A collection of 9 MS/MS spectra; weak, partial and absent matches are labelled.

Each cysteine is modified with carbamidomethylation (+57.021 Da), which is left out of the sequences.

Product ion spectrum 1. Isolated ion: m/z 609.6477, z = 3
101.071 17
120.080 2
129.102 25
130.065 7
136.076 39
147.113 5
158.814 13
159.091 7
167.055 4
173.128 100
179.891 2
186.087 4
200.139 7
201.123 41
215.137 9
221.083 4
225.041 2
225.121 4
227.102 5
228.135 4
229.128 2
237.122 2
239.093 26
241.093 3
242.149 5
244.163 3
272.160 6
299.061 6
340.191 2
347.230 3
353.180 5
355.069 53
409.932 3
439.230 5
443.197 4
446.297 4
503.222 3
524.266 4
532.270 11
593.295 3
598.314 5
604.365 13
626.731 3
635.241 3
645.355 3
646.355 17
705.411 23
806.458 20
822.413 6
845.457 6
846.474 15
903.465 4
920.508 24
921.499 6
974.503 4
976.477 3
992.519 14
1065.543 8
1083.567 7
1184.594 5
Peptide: TVAGGAWTYNTTSAVTVK
Posterior probability: 0.99
Modified residues: none; Elemental formula: C81H127N21O27; Theoretical neutral mass: 1825.9210 Da; Share of listed intensity explained: 53%; Taxon: Homo sapiens; Precursor neutral mass: 1825.921 Da
Peak annotations:
- y(1)-H2O, 129.102
- immonium Y, 136.076
- y(1), 147.113
- immonium W, 159.091
- a(2), 173.128
- internal-AGG, 186.087
- b(2), 201.123
- y(4)-NH3²⁺, 215.137
- internal-VAG, 228.135
- a(3), 244.163
- b(3), 272.160
- y(3), 347.230
- b(6)-H2O, 439.230
- y(4), 446.297
- y(6), 604.365
- y(7), 705.411
- y(8), 806.458
- y(9), 920.508
- y(10), 1083.567

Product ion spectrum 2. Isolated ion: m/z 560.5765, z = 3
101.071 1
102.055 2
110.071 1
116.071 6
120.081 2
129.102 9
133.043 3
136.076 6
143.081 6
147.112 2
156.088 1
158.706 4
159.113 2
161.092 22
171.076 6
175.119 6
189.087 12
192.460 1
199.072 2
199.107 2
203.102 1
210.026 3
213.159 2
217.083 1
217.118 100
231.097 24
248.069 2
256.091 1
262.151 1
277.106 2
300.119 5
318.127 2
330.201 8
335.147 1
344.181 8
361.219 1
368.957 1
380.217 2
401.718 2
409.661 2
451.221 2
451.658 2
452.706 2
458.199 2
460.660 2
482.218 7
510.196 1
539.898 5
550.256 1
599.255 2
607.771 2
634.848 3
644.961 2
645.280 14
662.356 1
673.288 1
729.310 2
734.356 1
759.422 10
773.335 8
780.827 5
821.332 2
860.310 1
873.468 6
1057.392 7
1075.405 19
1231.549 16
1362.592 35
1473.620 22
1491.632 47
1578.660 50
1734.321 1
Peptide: TSEMNTDKQYFCR
Posterior probability: 0.99
Modified residues: only the fixed ones; Elemental formula: C69H106N20O25S2; Theoretical neutral mass: 1678.7079 Da; Share of listed intensity explained: 52%; Taxon: Homo sapiens; Precursor neutral mass: 1678.708 Da
Peak annotations:
- immonium Q, 101.071
- immonium E, 102.055
- immonium F, 120.081
- immonium C(cam), 133.043
- immonium Y, 136.076
- a(2), 161.092
- b(2)-H2O, 171.076
- y(1), 175.119
- b(2), 189.087
- internal-SE-H2O, 199.072
- internal-SE, 217.083
- b(3)-H2O, 300.119
- b(3), 318.127
- y(2), 335.147
- y(6)²⁺, 451.221
- y(3), 482.218
- y(8)-H2O²⁺, 550.256
- y(9)-NH3²⁺, 607.771
- y(4), 645.280
- b(11)²⁺, 673.288
- y(5), 773.335
- y(12)-H2O²⁺, 780.827
- y(9), 1231.549
- y(10), 1362.592
- y(11)-H2O, 1473.620
- y(11), 1491.632
- y(12), 1578.660

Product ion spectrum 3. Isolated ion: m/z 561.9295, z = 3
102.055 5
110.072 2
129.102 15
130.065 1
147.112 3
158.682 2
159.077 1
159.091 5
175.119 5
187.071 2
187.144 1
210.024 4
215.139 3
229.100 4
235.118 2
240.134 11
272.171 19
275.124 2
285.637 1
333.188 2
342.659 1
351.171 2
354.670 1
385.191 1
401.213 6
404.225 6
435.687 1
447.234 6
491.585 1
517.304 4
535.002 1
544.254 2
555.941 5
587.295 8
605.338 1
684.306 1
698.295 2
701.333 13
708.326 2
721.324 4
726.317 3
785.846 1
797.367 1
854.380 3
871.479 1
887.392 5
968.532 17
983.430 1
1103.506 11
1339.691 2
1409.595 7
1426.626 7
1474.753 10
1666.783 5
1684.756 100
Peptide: EKPGAGEGAGENWEPR
Posterior probability: 0.90
Modified residues: none; Elemental formula: C71H106N22O26; Theoretical neutral mass: 1682.7649 Da; Share of listed intensity explained: 32%; Taxon: Homo sapiens; Precursor neutral mass: 1682.767 Da
Peak annotations:
- a(1), 102.055
- immonium W, 159.091
- y(1), 175.119
- b(2)-H2O, 240.134
- y(2), 272.171
- y(4)-NH3²⁺, 285.637
- y(5)-NH3²⁺, 342.659
- y(5)²⁺, 351.171
- b(8)-H2O²⁺, 354.670
- y(3), 401.213
- y(7)-NH3²⁺, 435.687
- y(4), 587.295
- y(5)-NH3, 684.306
- b(14)-NH3²⁺, 698.295
- y(5), 701.333
- b(8)-H2O, 708.326
- b(9), 797.367
- y(7), 887.392
- b(11), 983.430
- y(14)-NH3, 1409.595
- y(14), 1426.626

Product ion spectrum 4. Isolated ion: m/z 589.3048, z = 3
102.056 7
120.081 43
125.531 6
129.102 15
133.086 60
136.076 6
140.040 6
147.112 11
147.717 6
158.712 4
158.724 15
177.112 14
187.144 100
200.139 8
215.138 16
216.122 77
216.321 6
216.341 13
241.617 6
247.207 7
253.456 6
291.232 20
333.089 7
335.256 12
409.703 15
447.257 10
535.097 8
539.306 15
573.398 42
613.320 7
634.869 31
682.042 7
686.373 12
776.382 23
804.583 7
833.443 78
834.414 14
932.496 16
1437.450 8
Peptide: TLNLDNYVFFGGHIR
Posterior probability: 0.90
Modified residues: none; Elemental formula: C82H120N22O22; Theoretical neutral mass: 1764.8948 Da; Share of listed intensity explained: 41%; Taxon: Homo sapiens; Precursor neutral mass: 1764.893 Da
Peak annotations:
- immonium F, 120.081
- immonium Y, 136.076
- a(2), 187.144
- b(2), 215.138
- y(5), 539.306
- y(6), 686.373
- y(13)²⁺, 776.382
- y(7), 833.443
- y(8), 932.496

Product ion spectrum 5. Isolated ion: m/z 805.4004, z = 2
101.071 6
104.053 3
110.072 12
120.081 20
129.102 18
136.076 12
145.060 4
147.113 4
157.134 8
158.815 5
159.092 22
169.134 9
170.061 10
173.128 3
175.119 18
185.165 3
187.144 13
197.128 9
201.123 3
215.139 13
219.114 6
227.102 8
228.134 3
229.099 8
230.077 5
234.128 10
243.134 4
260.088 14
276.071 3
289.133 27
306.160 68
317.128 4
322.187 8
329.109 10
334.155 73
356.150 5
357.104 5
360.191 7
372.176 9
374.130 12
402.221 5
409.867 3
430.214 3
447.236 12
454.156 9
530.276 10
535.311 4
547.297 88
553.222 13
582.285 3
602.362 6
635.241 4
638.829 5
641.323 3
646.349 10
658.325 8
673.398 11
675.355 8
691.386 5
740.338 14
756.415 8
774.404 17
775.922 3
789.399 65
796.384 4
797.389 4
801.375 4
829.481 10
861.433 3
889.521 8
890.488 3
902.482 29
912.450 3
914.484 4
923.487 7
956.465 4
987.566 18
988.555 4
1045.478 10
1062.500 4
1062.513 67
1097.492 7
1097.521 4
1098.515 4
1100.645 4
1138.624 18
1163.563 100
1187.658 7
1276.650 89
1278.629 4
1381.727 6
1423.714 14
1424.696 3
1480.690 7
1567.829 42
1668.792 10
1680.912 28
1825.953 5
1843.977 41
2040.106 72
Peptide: WFLTCINQPQFR
Posterior probability: 0.99
Modified residues: only the fixed ones; Elemental formula: C75H108N20O18S; Theoretical neutral mass: 1608.7871 Da; Share of listed intensity explained: 52%; Taxon: Homo sapiens; Precursor neutral mass: 1608.786 Da
Peak annotations:
- immonium Q, 101.071
- immonium F, 120.081
- immonium W, 159.092
- y(1), 175.119
- internal-LT-CO, 187.144
- internal-LT-H2O, 197.128
- internal-LT, 215.139
- internal-IN, 228.134
- a(2), 306.160
- y(2), 322.187
- b(2), 334.155
- b(3), 447.236
- b(4)-H2O, 530.276
- y(4), 547.297
- y(9)²⁺, 582.285
- y(10)²⁺, 638.829
- y(5)-NH3, 658.325
- y(5), 675.355
- y(6), 789.399
- y(7), 902.482
- y(8), 1062.513
- y(9), 1163.563
- y(10), 1276.650
- y(11), 1423.714

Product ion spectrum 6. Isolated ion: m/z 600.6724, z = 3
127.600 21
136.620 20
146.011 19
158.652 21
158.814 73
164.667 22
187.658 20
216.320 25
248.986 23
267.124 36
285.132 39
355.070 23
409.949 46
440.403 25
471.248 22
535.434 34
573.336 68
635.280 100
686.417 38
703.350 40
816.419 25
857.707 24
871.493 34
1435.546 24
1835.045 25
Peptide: (-17.03)-QKVKYLQDQLSPLTR
Posterior probability: 0.60
Other contenders: none of these, 0.40
Precursor neutral mass: 1798.995 Da
Peak annotations:
- y(5), 573.336
- y(6), 686.417
- b(7), 871.493

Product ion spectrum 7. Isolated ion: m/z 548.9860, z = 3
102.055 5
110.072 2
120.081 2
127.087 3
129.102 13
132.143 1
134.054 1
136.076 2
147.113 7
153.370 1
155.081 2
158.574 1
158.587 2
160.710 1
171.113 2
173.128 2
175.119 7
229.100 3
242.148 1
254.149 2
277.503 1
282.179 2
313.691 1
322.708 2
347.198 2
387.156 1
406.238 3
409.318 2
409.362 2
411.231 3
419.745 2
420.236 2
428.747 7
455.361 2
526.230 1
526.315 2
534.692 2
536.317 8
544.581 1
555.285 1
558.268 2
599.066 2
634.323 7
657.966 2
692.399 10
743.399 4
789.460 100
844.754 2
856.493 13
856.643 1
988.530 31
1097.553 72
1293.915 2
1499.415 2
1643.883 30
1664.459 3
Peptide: KKQEQLTPGVVYVR
Posterior probability: 0.90
Modified residues: none; Elemental formula: C74H125N21O21; Theoretical neutral mass: 1643.9359 Da; Share of listed intensity explained: 45%; Taxon: Homo sapiens; Precursor neutral mass: 1643.936 Da
Peak annotations:
- immonium E, 102.055
- internal-PG-CO, 127.087
- b(2)²⁺, 129.102
- immonium Y, 136.076
- internal-PG, 155.081
- y(1), 175.119
- internal-QL, 242.148
- internal-PGV, 254.149
- b(7)-H2O²⁺, 419.745
- b(7)-NH3²⁺, 420.236
- b(7)²⁺, 428.747
- y(4), 536.317
- y(6), 692.399
- y(7), 789.460
- b(7), 856.493

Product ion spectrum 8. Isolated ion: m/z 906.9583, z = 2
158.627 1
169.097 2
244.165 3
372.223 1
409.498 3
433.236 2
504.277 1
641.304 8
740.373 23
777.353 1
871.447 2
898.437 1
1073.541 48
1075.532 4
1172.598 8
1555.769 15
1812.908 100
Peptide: KTSTGQHSTVQPEVADK
Posterior probability: 0.60
Other contenders: none of these, 0.40
Precursor neutral mass: 1811.902 Da
Peak annotations:
- y(6)-NH3, 641.304
- b(7), 740.373
- p-NH3²⁺, 898.437
- y(10), 1073.541
- p, 1812.908

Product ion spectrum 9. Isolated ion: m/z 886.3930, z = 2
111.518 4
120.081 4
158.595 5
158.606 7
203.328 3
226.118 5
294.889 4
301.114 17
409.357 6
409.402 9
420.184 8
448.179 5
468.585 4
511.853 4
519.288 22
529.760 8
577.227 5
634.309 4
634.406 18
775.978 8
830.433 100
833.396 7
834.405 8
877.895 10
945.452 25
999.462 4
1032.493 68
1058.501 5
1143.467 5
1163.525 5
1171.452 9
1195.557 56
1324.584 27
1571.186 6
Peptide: ADNFEYSDPVDGSISR
Posterior probability: 0.99
Modified residues: none; Elemental formula: C75H110N20O30; Theoretical neutral mass: 1770.7697 Da; Share of listed intensity explained: 73%; Taxon: Homo sapiens; Precursor neutral mass: 1770.771 Da
Peak annotations:
- immonium F, 120.081
- b(3), 301.114
- a(4), 420.184
- b(4), 448.179
- y(5), 519.288
- b(5), 577.227
- y(6), 634.309
- y(8), 830.433
- p-NH3²⁺, 877.895
- y(9), 945.452
- y(10), 1032.493
- y(11), 1195.557
- y(12), 1324.584

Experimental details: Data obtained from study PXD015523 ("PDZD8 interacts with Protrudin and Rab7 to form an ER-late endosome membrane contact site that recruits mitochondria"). Material from Homo sapiens was analysed. The digesting enzyme was trypsin. Instrument = Q Exactive Plus. The peak lists were processed by MaxQuant, which moves fragments of known charge to their 1+ m/z.